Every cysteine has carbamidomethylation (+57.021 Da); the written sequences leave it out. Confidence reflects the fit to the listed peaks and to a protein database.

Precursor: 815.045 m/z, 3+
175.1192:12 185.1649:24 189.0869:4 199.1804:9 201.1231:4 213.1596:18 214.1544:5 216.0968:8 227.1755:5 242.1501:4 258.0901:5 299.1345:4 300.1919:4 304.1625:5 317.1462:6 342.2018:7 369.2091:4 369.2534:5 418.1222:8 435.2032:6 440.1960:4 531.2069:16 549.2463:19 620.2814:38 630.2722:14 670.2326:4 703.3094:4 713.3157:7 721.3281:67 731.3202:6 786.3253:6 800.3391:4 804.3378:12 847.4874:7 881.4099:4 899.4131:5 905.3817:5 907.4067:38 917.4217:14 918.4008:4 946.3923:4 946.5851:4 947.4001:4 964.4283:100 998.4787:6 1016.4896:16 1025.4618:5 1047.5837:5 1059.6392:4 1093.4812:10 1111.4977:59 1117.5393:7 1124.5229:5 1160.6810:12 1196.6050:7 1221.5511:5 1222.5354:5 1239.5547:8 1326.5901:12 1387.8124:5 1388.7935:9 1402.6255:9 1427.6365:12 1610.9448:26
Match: LVSSPCCIVTSQFGWTANMER
Assignment confidence: 99%
Modified residues: only the fixed ones
Elemental formula: C104H163N29O33S3
Theoretical neutral mass: 2442.1130 Da
Bonds covered: 16 of 20
Protein: Histidine kinase/HSP90-like ATPase domain-containing protein (NEMVEDRAFT_v1g178640, A7RJ66)
Residues: 586-606
Residues the ladder does not order: L1-V2, S4-C7
Fragment annotation:
* 175.1192 = y1
* 185.1649 = a2
* 189.0869 = int TS
* 201.1231 = int VT
* 213.1596 = b2
* 216.0968 = int SQ
* 258.0901 = int PC
* 299.1345 = int TSQ-H2O
* 300.1919 = b3
* 304.1625 = y2
* 317.1462 = int TSQ
* 369.2091 = b4-H2O
* 418.1222 = int PCC
* 435.2032 = y3
* 531.2069 = int PCCI
* 549.2463 = y4
* 620.2814 = y5
* 630.2722 = int PCCIV
* 721.3281 = y6
* 731.3202 = int PCCIVT
* 786.3253 = b7-H2O
* 804.3378 = b7
* 899.4131 = b8-H2O
* 907.4067 = y7
* 917.4217 = b8
* 947.4001 = y8-NH3
* 964.4283 = y8
* 998.4787 = b9-H2O
* 1016.4896 = b9
* 1093.4812 = y9-H2O
* 1111.4977 = y9
* 1117.5393 = b10
* 1221.5511 = y10-H2O
* 1222.5354 = y10-NH3
* 1239.5547 = y10
* 1326.5901 = y11
* 1427.6365 = y12

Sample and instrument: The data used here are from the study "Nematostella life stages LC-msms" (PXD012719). Taxon: Nematostella vectensis. Enzyme: trypsin. Which instrument? Q Exactive. Peaks come from MaxQuant's processed lists, in which most multiply charged fragments are given as 1+.